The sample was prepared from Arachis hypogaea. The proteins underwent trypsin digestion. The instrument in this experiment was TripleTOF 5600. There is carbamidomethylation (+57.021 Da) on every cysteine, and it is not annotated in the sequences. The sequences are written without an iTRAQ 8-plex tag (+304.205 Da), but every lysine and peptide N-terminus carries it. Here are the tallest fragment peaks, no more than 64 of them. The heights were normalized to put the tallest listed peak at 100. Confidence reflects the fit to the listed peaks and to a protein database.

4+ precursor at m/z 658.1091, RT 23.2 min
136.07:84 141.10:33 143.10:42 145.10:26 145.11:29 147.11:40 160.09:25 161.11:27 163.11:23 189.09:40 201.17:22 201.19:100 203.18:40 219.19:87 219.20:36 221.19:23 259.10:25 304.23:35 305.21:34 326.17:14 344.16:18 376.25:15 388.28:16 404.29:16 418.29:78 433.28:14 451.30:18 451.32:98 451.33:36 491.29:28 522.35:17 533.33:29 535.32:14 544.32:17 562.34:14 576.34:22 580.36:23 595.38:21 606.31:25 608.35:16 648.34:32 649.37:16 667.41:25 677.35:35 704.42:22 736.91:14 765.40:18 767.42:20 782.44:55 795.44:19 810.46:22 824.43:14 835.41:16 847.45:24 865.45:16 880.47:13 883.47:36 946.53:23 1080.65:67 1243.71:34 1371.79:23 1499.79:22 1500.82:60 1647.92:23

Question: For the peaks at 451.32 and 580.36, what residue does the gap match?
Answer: gap=129.04; residue=glutamate (E); residue mass=129.04

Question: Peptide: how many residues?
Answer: 14 amino acid residues.

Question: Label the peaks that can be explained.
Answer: 451.32 -> y(1), 136.07 -> imm Y, 418.29 -> b(1), 1080.65 -> b(4), 1500.82 -> b(7), 883.47 -> y(5), 1243.71 -> b(5), 648.34 -> b(3), 533.33 -> b(2), 580.36 -> y(2), 1371.79 -> b(6), 765.40 -> y(4)-NH3, 865.45 -> y(5)-H2O, 649.37 -> y(3)-H2O, 562.34 -> y(2)-H2O

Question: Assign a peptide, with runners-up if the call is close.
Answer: LN[Deamidated]DKYQEFVTDSEK (98%)

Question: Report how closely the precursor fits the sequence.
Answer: m/z (calc) = 658.1085; error = +0.8 ppm.